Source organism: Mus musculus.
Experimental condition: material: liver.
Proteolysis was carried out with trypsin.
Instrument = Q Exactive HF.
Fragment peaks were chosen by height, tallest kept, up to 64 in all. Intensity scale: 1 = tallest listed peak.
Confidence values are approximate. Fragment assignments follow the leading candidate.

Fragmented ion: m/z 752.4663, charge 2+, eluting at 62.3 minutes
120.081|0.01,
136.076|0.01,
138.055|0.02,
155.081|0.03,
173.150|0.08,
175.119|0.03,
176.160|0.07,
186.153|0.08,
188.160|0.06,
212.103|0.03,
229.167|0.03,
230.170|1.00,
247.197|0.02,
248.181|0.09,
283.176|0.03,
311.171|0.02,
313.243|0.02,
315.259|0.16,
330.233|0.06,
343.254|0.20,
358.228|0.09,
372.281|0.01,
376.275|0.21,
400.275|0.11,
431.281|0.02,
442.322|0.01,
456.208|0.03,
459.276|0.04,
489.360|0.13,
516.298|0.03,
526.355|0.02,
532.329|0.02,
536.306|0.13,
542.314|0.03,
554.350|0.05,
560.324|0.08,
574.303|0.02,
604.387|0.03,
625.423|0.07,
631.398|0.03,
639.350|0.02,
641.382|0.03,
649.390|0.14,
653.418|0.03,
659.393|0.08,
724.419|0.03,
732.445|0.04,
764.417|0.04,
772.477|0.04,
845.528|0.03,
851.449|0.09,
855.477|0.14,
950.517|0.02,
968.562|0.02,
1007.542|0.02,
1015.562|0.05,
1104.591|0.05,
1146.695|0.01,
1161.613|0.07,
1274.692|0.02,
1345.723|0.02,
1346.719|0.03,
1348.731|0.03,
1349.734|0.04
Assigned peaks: 376.275 [y(1)], 489.360 [y(2)], 604.387 [y(3)], 732.445 [y(4)], 845.528 [y(5)], 1146.695 [y(8)], 358.228 [b(1)], 459.276 [b(2)], 560.324 [b(3)], 659.393 [b(4)], 772.477 [b(5)], 1015.562 [b(7)], 542.314 [b(3)-H2O], 641.382 [b(4)-H2O], 330.233 [a(1)], 431.281 [a(2)], 532.329 [a(3)], 631.398 [a(4)], 230.170 [cleaved tag]
Match: [TMT6plex]-QTTVIQDLK[TMT6plex] (90%)
Monoisotopic mass: 1502.9074 Da
Matched intensity: 47%
Backbone bonds with an ion: 8 of 8
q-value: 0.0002
Source protein: Early endosome antigen 1 (Eea1, Q8BL66)
Location: 203-211
Species: Mus musculus
Measured neutral mass: 1502.918 Da
Order taken from the database: none
Likely interfering peptide: [TMT6plex]-LGPGVSDIC[Carbamidomethyl]K[TMT6plex], charge 2, m/z 752.43; its peaks: 400.275 [b(2)], 536.306 [y(2)], 554.350 [b(4)], 649.390 [y(3)], 653.418 [b(5)], 764.417 [y(4)], 851.449 [y(5)], 855.477 [b(7)], 950.517 [y(6)], 968.562 [b(8)], 1007.542 [y(7)], 1104.591 [y(8)], 1161.613 [y(9)]